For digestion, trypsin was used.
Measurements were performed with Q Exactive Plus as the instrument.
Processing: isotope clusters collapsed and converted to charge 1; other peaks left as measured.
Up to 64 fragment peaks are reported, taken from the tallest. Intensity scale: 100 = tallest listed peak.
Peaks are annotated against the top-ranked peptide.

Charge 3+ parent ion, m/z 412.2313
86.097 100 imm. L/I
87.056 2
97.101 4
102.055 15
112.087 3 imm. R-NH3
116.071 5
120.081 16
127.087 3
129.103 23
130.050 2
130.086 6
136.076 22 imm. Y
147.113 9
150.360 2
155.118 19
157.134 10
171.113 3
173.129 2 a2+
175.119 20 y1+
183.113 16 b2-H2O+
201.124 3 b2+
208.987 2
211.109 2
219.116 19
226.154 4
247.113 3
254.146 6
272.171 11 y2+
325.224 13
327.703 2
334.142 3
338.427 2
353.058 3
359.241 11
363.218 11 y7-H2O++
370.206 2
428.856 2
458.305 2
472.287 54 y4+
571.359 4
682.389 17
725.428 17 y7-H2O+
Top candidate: LSYGASLASIPR, fairly confident, 90%
Molecular formula: C55H91N15O17 | Monoisotopic mass: 1233.6717 Da | Explained intensity: 54% | Neutral mass: 1233.672 Da